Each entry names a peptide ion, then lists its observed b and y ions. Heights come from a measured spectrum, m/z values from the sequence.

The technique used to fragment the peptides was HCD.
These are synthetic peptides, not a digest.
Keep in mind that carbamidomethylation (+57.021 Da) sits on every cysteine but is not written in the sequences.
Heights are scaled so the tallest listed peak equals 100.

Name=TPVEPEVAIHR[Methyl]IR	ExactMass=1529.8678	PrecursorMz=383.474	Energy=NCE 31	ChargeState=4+
# MZ;I(rel);annotation
175.119;14;y1
199.108;12;b2
288.203;4;y2
298.193;15;y4++
354.735;22;y5++
368.893;2;y9+++
390.254;100;y6++
427.219;36;b4
439.788;55;y7++
504.309;11;y8++
524.271;9;b5
552.835;9;y9++
595.379;3;y4
617.357;2;y10++
653.314;12;b6
666.891;2;y11++
708.463;1;y5
779.500;1;y6

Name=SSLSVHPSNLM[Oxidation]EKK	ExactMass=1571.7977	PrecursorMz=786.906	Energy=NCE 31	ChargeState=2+
# MZ;I(rel);annotation
147.113;8;y1
175.071;4;b2
275.208;17;y2
288.155;6;b3
375.187;15;b4
404.250;6;y3
474.256;4;b5
481.752;2;y8++
550.282;29;y9++
551.286;4;y4
599.816;2;y10++
611.315;52;b6
643.332;12;y11++
664.370;4;y5
699.874;8;y12++
713.853;4;b13++
743.390;2;y13++
778.413;23;y6
865.445;8;y7
909.442;2;b9
962.498;100;y8
1022.527;8;b10
1099.556;35;y9
1169.562;6;b11
1198.625;4;y10
1285.657;4;y11
1298.604;15;b12

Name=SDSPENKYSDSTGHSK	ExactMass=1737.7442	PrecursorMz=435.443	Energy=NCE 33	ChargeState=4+
# MZ;I(rel);annotation
147.113;15;y1
186.106;4;y3++
203.066;100;b2
234.145;34;y2
265.140;8;y5++
290.098;15;b3
308.656;12;y6++
366.170;4;y7++
371.204;15;y3
409.686;4;y8++
428.225;36;y4
461.201;6;b8++
483.892;69;y13+++
529.273;27;y5
555.265;14;y10++
612.286;19;y11++
616.305;40;y6
676.807;17;y12++
725.334;15;y13++
731.332;26;y7
818.364;39;y8
921.395;4;b8
981.427;24;y9